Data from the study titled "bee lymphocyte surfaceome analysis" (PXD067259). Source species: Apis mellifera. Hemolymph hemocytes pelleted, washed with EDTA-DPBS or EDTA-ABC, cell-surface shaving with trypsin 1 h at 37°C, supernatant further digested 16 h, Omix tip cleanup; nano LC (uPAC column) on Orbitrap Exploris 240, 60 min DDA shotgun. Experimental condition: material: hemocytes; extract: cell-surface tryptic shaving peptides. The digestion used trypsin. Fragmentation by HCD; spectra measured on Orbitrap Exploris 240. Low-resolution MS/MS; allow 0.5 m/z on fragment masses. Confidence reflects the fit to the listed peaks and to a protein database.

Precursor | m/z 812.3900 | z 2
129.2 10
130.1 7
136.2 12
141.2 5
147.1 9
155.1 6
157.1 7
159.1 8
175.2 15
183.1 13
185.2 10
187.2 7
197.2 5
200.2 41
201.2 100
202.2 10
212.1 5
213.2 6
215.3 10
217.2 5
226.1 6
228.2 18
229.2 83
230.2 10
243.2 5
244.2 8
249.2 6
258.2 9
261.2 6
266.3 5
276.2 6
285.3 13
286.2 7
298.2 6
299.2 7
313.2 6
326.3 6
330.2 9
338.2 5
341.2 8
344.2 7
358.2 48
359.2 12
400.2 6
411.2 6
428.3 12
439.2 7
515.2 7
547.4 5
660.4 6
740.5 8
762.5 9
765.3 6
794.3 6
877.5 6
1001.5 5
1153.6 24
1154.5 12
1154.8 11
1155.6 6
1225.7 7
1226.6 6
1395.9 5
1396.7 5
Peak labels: y1 +K (147.1), y2 +E (276.2), y7²⁺ (428.3), y10 +PSN (1153.6), y12 +EI (1395.9), b2 +DL (229.2), b3 +E (358.2), y1-H2O (129.2), y2-H2O (258.2), a2 (201.2), a3 (330.2), Y immonium (136.2), b3 M+1 (359.2), y10 M+1 (1154.5), y12 M+1 (1396.7)
Best hit: DLEIPSNESSYIEK, fairly confident
PTMs: none
Precursor mass error: -1.3 ppm
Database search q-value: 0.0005
Stretches of unproven order: D1-L2, P5-N7, E8-I12